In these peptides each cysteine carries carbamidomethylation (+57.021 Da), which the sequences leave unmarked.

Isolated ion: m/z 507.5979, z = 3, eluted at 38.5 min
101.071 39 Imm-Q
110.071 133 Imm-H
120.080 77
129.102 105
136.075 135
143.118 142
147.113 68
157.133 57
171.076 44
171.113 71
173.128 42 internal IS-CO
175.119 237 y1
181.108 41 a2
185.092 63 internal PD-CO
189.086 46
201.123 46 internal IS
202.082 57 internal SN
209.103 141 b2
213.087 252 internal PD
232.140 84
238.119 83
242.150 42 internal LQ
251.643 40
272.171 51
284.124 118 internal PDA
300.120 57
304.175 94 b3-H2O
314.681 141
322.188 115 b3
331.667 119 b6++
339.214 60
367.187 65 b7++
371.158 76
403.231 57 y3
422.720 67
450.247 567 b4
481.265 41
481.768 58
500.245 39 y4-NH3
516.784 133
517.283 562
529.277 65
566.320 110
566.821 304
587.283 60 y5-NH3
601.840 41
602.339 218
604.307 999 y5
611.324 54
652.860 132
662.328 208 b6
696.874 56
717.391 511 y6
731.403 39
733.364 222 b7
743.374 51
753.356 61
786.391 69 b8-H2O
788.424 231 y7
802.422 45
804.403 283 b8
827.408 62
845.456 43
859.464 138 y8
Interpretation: HALQPDAAISNVER, probability 0.99
Modifications: none | Formula: C64H105N21O22 | Theoretical neutral mass: 1519.7743 Da | Error: -1.6 ppm | Explained intensity: 59% | Cleavages seen: 9 of 13 | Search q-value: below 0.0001 | Source protein: Uncharacterized protein (TGME49_225230, S8GF15) | Protein positions: 227-240 | Organism: Toxoplasma gondii | Precursor neutral mass: 1519.772 Da | Order not fixed by the main ion series: H1-A2, P5-D6, S10-N11, V12-E13

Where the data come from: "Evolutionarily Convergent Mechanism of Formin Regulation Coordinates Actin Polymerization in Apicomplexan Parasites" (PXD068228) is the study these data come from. Sample organism: Toxoplasma gondii ME49. Experimental condition: strain: ME49; extract: in-gel tryptic digest. Enzyme: trypsin. The instrument in this experiment was Orbitrap Eclipse.